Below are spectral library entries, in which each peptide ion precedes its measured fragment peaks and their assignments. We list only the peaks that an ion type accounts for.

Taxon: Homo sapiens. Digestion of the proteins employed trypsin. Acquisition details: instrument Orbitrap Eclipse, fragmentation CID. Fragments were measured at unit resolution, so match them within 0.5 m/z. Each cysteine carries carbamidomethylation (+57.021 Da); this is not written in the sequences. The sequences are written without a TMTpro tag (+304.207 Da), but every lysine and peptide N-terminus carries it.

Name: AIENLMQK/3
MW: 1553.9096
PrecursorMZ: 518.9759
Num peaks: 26
290.23 16 y_2²⁺
355.81 24 y_3²⁺
366.75 8 b_4²⁺
412.30 3 y_4²⁺
423.31 100 b_5²⁺
451.38 57 y_1
452.35 2 y_1 iso1
480.23 8 b_6-H2O²⁺ or b_6-NH3²⁺
488.86 59 b_6²⁺
544.08 9 b_7-H2O²⁺
552.93 8 b_7²⁺
561.40 3 y_2-H2O
562.38 8 y_2-NH3
579.42 81 y_2
580.50 4 y_2 iso1
618.45 3 b_3
619.38 1 b_3 iso1
693.44 3 y_3-NH3
710.47 15 y_3
711.33 1 y_3 iso1
732.46 28 b_4
733.46 2 b_4 iso1
845.54 43 b_5
846.51 5 b_5 iso1
976.60 11 b_6
977.62 1 b_6 iso1
P(correct): 99%

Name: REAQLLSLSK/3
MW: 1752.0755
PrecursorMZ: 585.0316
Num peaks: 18
451.59 60 y_1 or b_5²⁺
508.35 64 b_6²⁺
520.37 4 y_2-H2O
538.38 100 y_2
539.35 5 y_2 iso1
542.96 24 b_7-H2O²⁺
551.89 71 b_7²⁺
599.45 22 b_8-H2O²⁺
608.40 37 b_8²⁺
651.69 48 y_3 or b_9²⁺
738.53 57 y_4
772.48 8 b_4-NH3
851.65 12 y_5
902.60 10 b_5
964.68 4 y_6
1015.68 12 b_6
1102.68 6 b_7
1215.79 5 b_8
P(correct): 99%

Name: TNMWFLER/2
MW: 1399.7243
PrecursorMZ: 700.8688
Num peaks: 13
406.40 3 b_1
634.32 100 b_3-NH3
651.28 12 b_3
692.20 19 p-H2O²⁺
750.41 6 y_5
809.41 3 a_4
837.38 18 b_4
881.48 9 y_6
956.51 3 a_5
984.57 22 b_5
995.57 10 y_7
1097.61 7 b_6
1226.63 24 b_7
P(correct): 99%

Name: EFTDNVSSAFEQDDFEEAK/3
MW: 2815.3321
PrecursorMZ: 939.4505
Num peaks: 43
434.30 13 b_1
451.32 79 y_1
522.42 76 y_2
581.37 12 b_2
619.38 46 b_9-H2O²⁺
633.42 11 y_3-H2O
643.31 8 y_8²⁺
651.48 66 y_3
682.36 10 b_3
701.83 9 b_10²⁺
772.57 8 y_10-H2O²⁺
780.47 62 y_4
797.42 15 b_4
816.80 11 y_11²⁺
860.52 10 y_12²⁺
893.36 21 b_5-H2O
894.55 10 b_5-H2O iso1
904.10 25 y_13²⁺
911.47 33 b_5
912.44 13 b_5 iso1
927.48 13 y_5
1010.53 100 b_6 or y_15²⁺
1018.94 19 b_15²⁺
1042.59 22 y_6
1043.60 8 y_6 iso1
1074.47 11 b_16-H2O²⁺
1083.47 9 b_16²⁺
1097.57 51 b_7
1098.56 12 b_7 iso1
1139.16 17 b_17-H2O²⁺
1148.20 30 b_17²⁺
1157.56 27 y_7
1183.67 40 b_18²⁺
1255.66 72 b_9
1256.67 24 b_9 iso1
1285.59 39 y_8
1402.73 55 b_10
1403.65 26 b_10 iso1
1414.67 19 y_9
1531.82 33 b_11
1532.88 9 b_11 iso1
1561.78 10 y_10
1659.79 16 b_12
P(correct): 99%